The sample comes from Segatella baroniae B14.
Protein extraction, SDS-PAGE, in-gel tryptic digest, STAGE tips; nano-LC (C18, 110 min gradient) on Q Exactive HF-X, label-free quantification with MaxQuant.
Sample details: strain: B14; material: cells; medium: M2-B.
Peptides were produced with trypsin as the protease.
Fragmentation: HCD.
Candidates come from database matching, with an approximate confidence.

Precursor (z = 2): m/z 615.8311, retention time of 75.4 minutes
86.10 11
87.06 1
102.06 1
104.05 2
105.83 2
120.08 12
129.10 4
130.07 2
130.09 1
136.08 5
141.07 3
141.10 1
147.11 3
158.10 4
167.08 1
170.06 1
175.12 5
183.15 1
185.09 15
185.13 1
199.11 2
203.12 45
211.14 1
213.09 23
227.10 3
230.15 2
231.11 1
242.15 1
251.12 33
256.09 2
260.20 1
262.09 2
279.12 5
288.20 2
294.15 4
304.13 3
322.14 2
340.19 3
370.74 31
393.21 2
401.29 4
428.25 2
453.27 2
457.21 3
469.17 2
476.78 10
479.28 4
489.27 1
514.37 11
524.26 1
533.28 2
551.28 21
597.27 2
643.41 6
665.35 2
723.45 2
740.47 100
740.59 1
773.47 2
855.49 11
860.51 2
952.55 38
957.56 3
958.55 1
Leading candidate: FMPDPELLIR (very strong, 99%)
Theoretical neutral mass: 1229.6478 Da
Error: -0.1 ppm
Bonds covered: 8 of 9
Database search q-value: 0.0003
Assignments:
ion	m/z
imm L/I	86.10
imm E	102.06
imm M	104.05
imm F	120.08
y1	175.12
int. PD-CO	185.09
int. PE-CO	199.11
int. PD	213.09
int. PE	227.10
a2	251.12
b2	279.12
y2	288.20
int. PEL	340.19
y6^2	370.74
y3	401.29
y7^2	428.25
int. PELL	453.27
y8^2	476.78
y4	514.37
y5	643.41
int. PDPELL	665.35
y6	740.47
y7	855.49
y8	952.55